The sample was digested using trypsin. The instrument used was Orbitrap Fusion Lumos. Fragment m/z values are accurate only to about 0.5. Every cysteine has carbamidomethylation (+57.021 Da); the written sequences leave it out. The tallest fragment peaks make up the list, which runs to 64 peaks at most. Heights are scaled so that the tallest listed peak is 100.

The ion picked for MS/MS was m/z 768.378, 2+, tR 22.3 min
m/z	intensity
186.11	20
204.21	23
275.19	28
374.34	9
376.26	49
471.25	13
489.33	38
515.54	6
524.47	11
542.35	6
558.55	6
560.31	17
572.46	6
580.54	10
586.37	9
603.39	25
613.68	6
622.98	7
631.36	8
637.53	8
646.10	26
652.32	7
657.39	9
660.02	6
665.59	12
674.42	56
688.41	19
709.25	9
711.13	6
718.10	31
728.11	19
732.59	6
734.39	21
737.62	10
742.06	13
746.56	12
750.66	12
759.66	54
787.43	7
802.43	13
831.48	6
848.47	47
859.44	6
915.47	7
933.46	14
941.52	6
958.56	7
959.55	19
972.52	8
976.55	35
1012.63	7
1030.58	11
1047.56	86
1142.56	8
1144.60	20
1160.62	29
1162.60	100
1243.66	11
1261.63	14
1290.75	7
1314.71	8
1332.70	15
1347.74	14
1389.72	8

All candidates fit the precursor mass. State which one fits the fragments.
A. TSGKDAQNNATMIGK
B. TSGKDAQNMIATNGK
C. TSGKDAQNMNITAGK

TSGKDAQNMNITAGK, choice C.

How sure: 99%
Ions assigned:
| m/z | ion |
|---|---|
| 186.11 | y2-H2O |
| 204.21 | y2 |
| 275.19 | y3 |
| 374.34 | b4 |
| 376.26 | y4 |
| 471.25 | b5-H2O |
| 489.33 | y5 |
| 524.47 | y10^2 or b10^2 |
| 542.35 | b6-H2O |
| 560.31 | b6 |
| 586.37 | y6-NH3 |
| 603.39 | y6 |
| 631.36 | b12^2 |
| 646.10 | y12^2 |
| 665.59 | y13-H2O^2 |
| 674.42 | y13^2 |
| 688.41 | b7 |
| 718.10 | y14^2 |
| 734.39 | y7 |
| 759.66 | precursor-H2O^2 |
| 802.43 | b8 |
| 831.48 | y8-NH3 |
| 848.47 | y8 |
| 915.47 | b9-H2O |
| 933.46 | b9 |
| 958.56 | y9-H2O |
| 959.55 | y9-NH3 |
| 976.55 | y9 |
| 1030.58 | y10-NH3 |
| 1047.56 | y10 |
| 1142.56 | b11-H2O |
| 1144.60 | y11-H2O |
| 1160.62 | b11 |
| 1162.60 | y11 |
| 1243.66 | b12-H2O |
| 1261.63 | b12 |
| 1290.75 | y12 |
| 1314.71 | b13-H2O |
| 1332.70 | b13 |
| 1347.74 | y13 |
| 1389.72 | b14 |